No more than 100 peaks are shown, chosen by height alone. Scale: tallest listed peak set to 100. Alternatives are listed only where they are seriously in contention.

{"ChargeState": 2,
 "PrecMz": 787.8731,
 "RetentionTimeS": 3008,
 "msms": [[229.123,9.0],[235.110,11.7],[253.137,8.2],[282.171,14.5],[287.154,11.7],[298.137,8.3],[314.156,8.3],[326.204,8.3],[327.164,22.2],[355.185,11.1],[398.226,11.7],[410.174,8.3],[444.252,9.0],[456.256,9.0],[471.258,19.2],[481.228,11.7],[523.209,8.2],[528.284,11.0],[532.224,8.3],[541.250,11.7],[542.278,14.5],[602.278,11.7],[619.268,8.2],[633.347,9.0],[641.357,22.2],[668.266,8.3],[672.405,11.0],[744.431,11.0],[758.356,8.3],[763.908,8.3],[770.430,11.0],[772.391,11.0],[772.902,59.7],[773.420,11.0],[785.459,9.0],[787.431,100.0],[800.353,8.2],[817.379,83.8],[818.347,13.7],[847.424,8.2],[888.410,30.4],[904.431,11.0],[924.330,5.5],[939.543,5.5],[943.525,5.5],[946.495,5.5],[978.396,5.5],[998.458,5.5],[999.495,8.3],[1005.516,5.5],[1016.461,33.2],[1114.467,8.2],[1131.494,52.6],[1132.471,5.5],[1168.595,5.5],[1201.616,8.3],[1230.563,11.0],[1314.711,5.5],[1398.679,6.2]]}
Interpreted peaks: 619.268 is y5+ | 817.379 is y7+ +PT | 888.410 is y8+ +A | 1016.461 is y9+ +Q | 1131.494 is y10+ +D | 1230.563 is y11+ +V | 444.252 is b5+ | 758.356 is b8+ +DQA | 800.353 is y7-NH3+ | 998.458 is y9-H2O+ | 1114.467 is y10-NH3+ | 327.164 is b4-H2O+ | 541.250 is b6-H2O+
Likeliest peptide: SGLSVDQAPTNNTDR
Confidence: 90%
Modified residues: none; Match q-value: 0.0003; Neutral mass: 1573.732 Da

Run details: Native proteomes of marine sediment microbial communities from sites along a latitudinal temperature gradient were analysed by shotgun proteomics. The study asks whether enzyme thermal adaptation to habitat temperature (mean annual temperature and variability) explains microbiome thermal plasticity. Sediment microbial proteins extracted, stacking SDS-PAGE gel, in-gel trypsin digestion, C18 StageTip desalting, nanoLC C18 (75 µm x 15 cm) on TripleTOF 5600, searched against site metagenomes. Sample conditions: organism: marine sediment microbial community; material: marine sediment proteome. The digesting enzyme was trypsin. The experiment used TripleTOF 5600 as its mass spectrometer.